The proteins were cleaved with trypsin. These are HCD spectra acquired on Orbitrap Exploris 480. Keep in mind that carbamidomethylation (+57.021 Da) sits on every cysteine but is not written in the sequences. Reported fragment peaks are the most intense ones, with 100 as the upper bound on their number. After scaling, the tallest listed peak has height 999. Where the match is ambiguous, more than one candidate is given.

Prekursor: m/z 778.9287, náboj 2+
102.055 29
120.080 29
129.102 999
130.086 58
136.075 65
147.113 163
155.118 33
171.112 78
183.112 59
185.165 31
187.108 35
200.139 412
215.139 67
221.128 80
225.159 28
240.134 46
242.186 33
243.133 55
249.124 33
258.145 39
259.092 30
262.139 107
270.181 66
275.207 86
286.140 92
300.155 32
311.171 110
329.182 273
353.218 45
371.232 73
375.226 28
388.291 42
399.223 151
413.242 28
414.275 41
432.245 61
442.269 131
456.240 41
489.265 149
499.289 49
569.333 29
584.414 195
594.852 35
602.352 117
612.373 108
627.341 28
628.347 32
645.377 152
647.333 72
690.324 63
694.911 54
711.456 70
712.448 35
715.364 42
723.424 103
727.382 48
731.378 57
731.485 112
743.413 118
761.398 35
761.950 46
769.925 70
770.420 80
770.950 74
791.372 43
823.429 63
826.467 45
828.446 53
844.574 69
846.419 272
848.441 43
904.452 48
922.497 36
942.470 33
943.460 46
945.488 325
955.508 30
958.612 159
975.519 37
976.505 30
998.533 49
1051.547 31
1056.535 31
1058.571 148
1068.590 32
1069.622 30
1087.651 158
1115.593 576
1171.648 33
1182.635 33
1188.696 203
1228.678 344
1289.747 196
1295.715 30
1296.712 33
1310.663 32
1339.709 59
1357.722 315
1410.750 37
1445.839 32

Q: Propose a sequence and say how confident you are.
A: AKELGLVDELGGLDK, very likely or AKELGLVDELGGIDK, long shot
These differ only by I and L, which have the same mass.

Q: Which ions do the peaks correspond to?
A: 129.102 is y1-18, 1115.593 is y11, 200.139 is b2, 1228.678 is y12, 945.488 is y9, 1357.722 is y13, 329.182 is b3, 846.419 is y8, 147.113 is y1, 489.265 is y5, 1058.571 is y10, 442.269 is b4, 743.413 is y14^2+, 602.352 is y6, 311.171 is b3-18, 612.373 is b6, 262.139 is y2, 286.140 is int GLD, 770.420 is p-17^2+, 171.112 is int LG, 769.925 is p-18^2+, 215.139 is int EL-28, 270.181 is int GLV, 432.245 is y4, 183.112 is b2-17, 1339.709 is y13-18, 130.086 is y1-17, 243.133 is int EL, 499.289 is b5, 240.134 is int KE-18, 826.467 is b8, 258.145 is int KE, 1410.750 is b14, 1182.635 is b12, 1296.712 is b13 M+1, 1068.590 is b10, 300.155 is int ELG, 955.508 is b9, 1295.715 is b13, 102.055 is Imm-E, 375.226 is y3, 413.242 is int ELGL